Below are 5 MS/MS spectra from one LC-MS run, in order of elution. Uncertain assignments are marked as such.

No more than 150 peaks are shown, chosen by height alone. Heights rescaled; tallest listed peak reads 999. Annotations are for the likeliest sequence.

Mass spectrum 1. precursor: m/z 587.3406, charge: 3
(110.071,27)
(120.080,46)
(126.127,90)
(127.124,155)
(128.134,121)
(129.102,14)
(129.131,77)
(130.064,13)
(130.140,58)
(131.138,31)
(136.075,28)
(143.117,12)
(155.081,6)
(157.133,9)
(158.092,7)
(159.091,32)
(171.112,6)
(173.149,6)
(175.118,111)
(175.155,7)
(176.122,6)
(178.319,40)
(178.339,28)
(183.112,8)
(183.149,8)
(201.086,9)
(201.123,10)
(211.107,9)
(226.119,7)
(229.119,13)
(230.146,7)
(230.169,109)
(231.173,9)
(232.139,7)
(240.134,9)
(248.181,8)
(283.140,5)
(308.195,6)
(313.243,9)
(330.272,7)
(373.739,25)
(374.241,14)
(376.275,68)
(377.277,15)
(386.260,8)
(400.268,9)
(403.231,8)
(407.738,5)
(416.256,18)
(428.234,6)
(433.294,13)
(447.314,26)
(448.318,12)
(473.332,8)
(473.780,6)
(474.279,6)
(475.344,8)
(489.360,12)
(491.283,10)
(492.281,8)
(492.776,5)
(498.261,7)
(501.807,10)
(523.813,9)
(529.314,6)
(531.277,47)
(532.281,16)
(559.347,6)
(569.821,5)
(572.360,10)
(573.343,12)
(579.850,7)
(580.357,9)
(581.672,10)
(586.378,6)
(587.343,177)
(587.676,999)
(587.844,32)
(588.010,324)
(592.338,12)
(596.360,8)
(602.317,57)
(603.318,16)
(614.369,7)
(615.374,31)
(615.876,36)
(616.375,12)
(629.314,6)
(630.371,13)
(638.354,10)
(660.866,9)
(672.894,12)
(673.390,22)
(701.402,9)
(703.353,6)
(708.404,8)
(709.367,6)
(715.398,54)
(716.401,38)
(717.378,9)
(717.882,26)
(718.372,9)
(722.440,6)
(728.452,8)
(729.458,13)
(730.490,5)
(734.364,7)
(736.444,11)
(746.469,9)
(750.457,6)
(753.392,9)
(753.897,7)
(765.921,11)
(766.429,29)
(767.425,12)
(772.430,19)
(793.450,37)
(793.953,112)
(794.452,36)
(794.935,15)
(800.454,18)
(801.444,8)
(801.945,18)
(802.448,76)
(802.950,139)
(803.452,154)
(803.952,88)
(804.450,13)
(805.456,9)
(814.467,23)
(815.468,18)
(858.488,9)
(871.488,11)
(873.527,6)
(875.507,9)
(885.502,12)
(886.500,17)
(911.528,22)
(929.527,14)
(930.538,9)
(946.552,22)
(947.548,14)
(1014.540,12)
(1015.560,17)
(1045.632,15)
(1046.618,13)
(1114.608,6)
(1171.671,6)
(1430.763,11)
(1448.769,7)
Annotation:
ion	m/z
reporter ion	126.127
reporter ion	127.124
reporter ion	128.134
reporter ion	129.131
reporter ion	130.140
reporter ion	131.138
y1-17	158.092
W immonium	159.091
y1	175.118
y1 13C	176.122
whole tag	230.169
whole tag 13C	231.173
y4^2	373.739
y4^2 13C	374.241
b1	416.256
y6^2	473.780
y6^2 13C	474.279
b2	531.277
b2 13C	532.281
internal VK(tmt)D	572.360
y8^2	579.850
y8^2 13C	580.357
precursor-17^3	581.672
internal EVK(tmt)	586.378
precursor^3	587.343
b3	602.317
b3 13C	603.318
y9^2	615.374
y9^2 13C	615.876
y9^2 13C2	616.375
y3-17	630.371
y10^2	672.894
internal EVK(tmt)D	701.402
b4	715.398
b4 13C	716.401
y4-18	728.452
y4-17	729.458
y4	746.469
b10^2	793.450
b5	814.467
b5 13C	815.468
y5-17	858.488
y5	875.507
b6	885.502
y6-17	929.527
y6-17 13C	930.538
y6	946.552
y6 13C	947.548
b7	1014.540
y7	1045.632
Proposed peptides:
#1 (tmt)-WDAIVAEVK(tmt)DR	99%
Monoisotopic mass: 1759.0034 Da; Protein match: Utrophin (UTRN, P46939); Species: Homo sapiens

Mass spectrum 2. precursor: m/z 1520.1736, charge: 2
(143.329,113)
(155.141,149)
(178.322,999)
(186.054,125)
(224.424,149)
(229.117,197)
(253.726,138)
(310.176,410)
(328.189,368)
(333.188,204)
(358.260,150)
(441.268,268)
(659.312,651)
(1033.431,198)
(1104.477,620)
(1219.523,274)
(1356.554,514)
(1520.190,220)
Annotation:
ion	m/z
b2	229.117
b3-18	310.176
b3	328.189
y3	333.188
b4	441.268
y5	659.312
y8	1033.431
y9	1104.477
y10	1219.523
y11	1356.554
Proposed peptides:
#1 (ac)-VSVINTVDTSHEDMIHDAQMDYYGTR	90%
Monoisotopic mass: 3038.3386 Da; Protein match: Protein SEC13 homolog (SEC13, P55735); Species: Homo sapiens

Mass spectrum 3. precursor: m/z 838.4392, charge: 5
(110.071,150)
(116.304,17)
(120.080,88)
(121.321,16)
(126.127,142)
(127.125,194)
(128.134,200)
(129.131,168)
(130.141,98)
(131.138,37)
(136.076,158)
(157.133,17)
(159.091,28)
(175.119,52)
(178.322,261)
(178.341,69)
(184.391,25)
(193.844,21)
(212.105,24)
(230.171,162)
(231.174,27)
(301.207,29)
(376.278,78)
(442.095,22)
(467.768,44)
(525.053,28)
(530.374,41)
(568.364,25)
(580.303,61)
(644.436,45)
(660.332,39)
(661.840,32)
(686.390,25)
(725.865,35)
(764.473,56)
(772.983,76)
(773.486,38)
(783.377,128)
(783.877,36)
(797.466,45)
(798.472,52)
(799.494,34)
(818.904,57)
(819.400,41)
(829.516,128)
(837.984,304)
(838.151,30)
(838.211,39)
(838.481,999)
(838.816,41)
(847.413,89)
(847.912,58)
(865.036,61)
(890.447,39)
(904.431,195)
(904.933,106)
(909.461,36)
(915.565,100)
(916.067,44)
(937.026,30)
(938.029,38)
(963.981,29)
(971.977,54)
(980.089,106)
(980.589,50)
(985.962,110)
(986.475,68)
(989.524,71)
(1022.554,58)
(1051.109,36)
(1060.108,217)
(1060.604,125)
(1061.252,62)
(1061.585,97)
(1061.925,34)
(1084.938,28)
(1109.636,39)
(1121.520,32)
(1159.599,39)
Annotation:
ion	m/z
H immonium	110.071
F immonium	120.080
reporter ion	126.127
reporter ion	127.125
reporter ion	128.134
reporter ion	129.131
reporter ion	130.141
reporter ion	131.138
Y immonium	136.076
y1	175.119
whole tag	230.171
whole tag 13C	231.174
y5^2	530.374
b9^2	580.303
y7^2	644.436
b10^2	661.840
b11^2	725.865
y9-17^2	764.473
y9^2	772.983
y9^2 13C	773.486
b12^2	783.377
b12^2 13C	783.877
b13^2	818.904
b13^2 13C	819.400
y10^2	829.516
b14^2	847.413
b14^2 13C	847.912
y11^2	865.036
b15^2	904.431
b15^2 13C	904.933
b7	909.461
y12^2	915.565
y12^2 13C	916.067
y13^2	980.089
y13^2 13C	980.589
b16^2	985.962
b8	1022.554
y14-18^2	1051.109
y14^2	1060.108
y14^2 13C	1060.604
y15^2	1109.636
b9	1159.599
Proposed peptides:
#1 (tmt)-SSPSFSSLHYQDAGNYVC(cam)ETALQEVEGLK(tmt)K(tmt)R	99%
Monoisotopic mass: 4187.1566 Da; Protein match: CD166 antigen (ALCAM, Q13740); Species: Homo sapiens

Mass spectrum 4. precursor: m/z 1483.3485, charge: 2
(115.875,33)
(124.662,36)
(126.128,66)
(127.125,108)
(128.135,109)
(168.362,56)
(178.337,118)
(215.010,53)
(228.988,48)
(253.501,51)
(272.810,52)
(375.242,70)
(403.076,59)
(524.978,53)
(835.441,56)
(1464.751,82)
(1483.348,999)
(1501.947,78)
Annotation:
ion	m/z
reporter ion	126.128
reporter ion	127.125
reporter ion	128.135
y3	375.242
y12	1464.751
precursor^2	1483.348
b7	1501.947
Proposed peptides:
#1 (tmt)-VTIK(tmt)K(tmt)EDLELIMTEMEISR	60%

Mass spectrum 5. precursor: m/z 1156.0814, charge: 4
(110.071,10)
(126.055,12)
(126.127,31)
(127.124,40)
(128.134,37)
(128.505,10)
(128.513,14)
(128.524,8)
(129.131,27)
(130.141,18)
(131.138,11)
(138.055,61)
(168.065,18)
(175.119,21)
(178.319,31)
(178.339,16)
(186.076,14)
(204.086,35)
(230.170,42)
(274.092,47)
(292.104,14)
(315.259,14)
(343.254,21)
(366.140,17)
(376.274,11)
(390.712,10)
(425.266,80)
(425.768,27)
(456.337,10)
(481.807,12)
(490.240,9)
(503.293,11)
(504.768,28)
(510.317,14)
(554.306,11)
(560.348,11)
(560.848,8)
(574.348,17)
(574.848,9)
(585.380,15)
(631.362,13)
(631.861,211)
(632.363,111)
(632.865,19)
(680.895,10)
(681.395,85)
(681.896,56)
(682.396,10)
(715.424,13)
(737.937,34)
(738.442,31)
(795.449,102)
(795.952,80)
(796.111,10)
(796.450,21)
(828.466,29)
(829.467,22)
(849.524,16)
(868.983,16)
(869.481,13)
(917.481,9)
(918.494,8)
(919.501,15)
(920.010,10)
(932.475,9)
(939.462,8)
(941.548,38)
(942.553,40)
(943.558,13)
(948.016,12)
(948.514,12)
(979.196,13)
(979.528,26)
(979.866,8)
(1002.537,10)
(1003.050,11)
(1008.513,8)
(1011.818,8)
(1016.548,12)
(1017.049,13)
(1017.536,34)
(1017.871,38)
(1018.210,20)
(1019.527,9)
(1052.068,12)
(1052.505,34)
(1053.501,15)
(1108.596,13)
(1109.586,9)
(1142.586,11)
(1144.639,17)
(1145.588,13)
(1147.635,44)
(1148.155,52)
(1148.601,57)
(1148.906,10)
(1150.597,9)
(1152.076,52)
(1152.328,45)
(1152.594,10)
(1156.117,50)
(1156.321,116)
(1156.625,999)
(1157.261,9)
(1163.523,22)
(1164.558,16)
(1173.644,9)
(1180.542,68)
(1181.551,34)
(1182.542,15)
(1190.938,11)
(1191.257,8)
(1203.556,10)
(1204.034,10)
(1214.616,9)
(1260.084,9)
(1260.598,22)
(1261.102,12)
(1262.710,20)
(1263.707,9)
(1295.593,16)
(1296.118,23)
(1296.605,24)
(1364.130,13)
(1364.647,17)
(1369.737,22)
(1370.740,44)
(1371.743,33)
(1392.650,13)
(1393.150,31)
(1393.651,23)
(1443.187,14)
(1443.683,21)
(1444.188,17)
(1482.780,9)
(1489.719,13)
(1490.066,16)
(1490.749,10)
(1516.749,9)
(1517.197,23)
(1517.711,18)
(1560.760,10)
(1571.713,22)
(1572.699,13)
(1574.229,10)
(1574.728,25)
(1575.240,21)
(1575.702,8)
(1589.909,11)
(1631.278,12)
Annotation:
ion	m/z
H immonium	110.071
reporter ion	126.127
reporter ion	127.124
reporter ion	128.134
reporter ion	129.131
reporter ion	130.141
reporter ion	131.138
y1	175.119
whole tag	230.170
b3^2	425.266
b3^2 13C	425.768
b4^2	481.807
y4	503.293
b5^2	510.317
b6^2	574.348
b6^2 13C	574.848
b7^2	631.861
b7^2 13C	632.363
b7^2 13C2	632.865
b8^2	681.395
b8^2 13C	681.896
b8^2 13C2	682.396
b9^2	737.937
b9^2 13C	738.442
b10^2	795.449
b10^2 13C	795.952
b10^2 13C2	796.450
b3	849.524
b11^2	868.983
b11^2 13C	869.481
b12^2	919.501
b12^2 13C	920.010
b13^2	948.016
b13^2 13C	948.514
b22^3	979.196
b22^3 13C	979.528
b22^3 13C2	979.866
b14^2	1016.548
b14^2 13C	1017.049
b23^3	1017.536
b23^3 13C	1017.871
b23^3 13C2	1018.210
b15^2	1052.068
b16^2	1108.596
y9-17	1163.523
y9	1180.542
y9 13C	1181.551
y19^2	1203.556
y20^2	1260.084
b7	1262.710
b7 13C	1263.707
y22^2	1364.130
y23^2	1392.650
y23^2 13C	1393.150
y23^2 13C2	1393.651
y24^2	1443.187
y24^2 13C	1443.683
y24^2 13C2	1444.188
y12	1571.713
y26^2	1574.229
y26^2 13C	1574.728
y26^2 13C2	1575.240
b10	1589.909
Proposed peptides:
#1 (tmt)-K(tmt)FDLGQDVIDFTGHALALYRTDDYLDQPC(cam)YETINR	99%
Monoisotopic mass: 4620.3001 Da; Protein match: Rab GDP dissociation inhibitor beta (GDI2, P50395); Species: Homo sapiens
Probable co-eluting peptide: (tmt)-IIEENIPELLSLNLSNNR/2 at m/z 1155.65, with b2 456.337, y4 490.240, b3 585.380, b5 828.466, y8 917.481, b6 941.548, y12 1369.737

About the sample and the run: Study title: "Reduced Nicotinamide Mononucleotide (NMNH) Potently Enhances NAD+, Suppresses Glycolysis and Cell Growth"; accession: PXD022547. Sampled organism(s): Homo sapiens. Sample conditions: material: cultured cells. Digestion of the proteins employed trypsin. Instrument: Orbitrap Fusion Lumos; fragmentation: HCD.